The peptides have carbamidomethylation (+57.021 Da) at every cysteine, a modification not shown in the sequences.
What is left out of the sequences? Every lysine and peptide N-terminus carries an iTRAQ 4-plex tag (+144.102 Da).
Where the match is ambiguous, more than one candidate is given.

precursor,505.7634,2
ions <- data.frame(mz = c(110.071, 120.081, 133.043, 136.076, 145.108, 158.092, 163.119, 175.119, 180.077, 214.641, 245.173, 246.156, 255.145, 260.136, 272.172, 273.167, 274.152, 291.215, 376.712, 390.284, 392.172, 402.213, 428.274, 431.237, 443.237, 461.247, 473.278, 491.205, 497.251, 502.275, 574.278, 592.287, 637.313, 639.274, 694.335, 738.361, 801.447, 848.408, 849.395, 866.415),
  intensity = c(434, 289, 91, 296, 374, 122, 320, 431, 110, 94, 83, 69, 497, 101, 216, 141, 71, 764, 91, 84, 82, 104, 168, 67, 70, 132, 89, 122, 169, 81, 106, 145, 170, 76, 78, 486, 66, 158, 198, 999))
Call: QTSMFPR
Estimated confidence: 0.99
Precursor mass error: -1.4 ppm
Intensity explained: 43%
Cleavages seen: 6 of 6
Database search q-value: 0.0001
Source protein: Aspartate--tRNA ligase, cytoplasmic (Dars1, Q922B2)
Measured neutral mass: 1009.512 Da
Residues whose order the peaks leave open: none
Interpreted peaks:
- 175.119: y1 +R
- 272.172: y2 +P
- 637.313: y5 +SMF
- 738.361: y6 +T
- 273.167: b1 +Q
- 461.247: b3 +TS
- 592.287: b4 +M
- 158.092: y1-NH3
- 255.145: y2-NH3
- 402.213: y3-NH3
- 443.237: b3-H2O
- 574.278: b4-H2O
- 245.173: a1
- 497.251: precursor-NH3^2
- 120.081: imm(F)
- 145.108: whole tag

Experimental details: The sample comes from Mus musculus. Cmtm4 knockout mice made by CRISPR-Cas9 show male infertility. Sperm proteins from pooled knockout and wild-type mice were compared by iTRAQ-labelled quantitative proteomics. Conditions of this sample: material: sperm; itraq mix: Cmtm4 knockout and wild type. Proteolysis was carried out with trypsin. Analysis was carried out on Q Exactive.